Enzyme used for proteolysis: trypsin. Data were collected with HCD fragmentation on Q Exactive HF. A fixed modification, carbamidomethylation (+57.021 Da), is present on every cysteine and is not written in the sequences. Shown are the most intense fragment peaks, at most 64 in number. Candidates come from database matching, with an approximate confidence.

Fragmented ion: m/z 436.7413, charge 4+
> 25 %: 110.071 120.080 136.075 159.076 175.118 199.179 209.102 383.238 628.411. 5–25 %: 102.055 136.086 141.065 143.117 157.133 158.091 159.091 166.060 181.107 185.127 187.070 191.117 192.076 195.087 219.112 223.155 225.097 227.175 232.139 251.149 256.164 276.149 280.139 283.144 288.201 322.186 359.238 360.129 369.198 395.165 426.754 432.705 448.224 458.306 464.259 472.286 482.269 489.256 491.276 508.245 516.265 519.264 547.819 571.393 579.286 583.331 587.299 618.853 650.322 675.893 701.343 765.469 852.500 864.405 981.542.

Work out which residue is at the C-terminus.
Arginine, i.e. R.

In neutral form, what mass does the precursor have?
The neutral mass is 1742.936 Da, from (m/z − 1.00728) × 4.

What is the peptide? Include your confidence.
DAAHLAALESHGLVALR
Certainty: near certain, 99%
Runners-up: none found

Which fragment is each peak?
175.12	y1
288.20	y2
359.24	y3
458.31	y4
571.39	y5
628.41	y6
765.47	y7
383.24	y7++
852.50	y8
426.75	y8++
981.54	y9
491.28	y9++
547.82	y10++
583.33	y11++
618.85	y12++
187.07	b2
395.17	b4
508.25	b5
579.29	b6
650.32	b7
158.09	y1-NH3
482.27	y9-H2O++
159.08	a2
157.13	internal-LA-CO
181.11	internal-AH-CO
185.13	internal-LA
195.09	internal-HG
209.10	internal-AH
223.16	internal-HL-CO
225.10	internal-SH
251.15	internal-HL
256.16	internal-LAA
280.14	internal-AAH
322.19	internal-AHL
102.06	imm E
110.07	imm H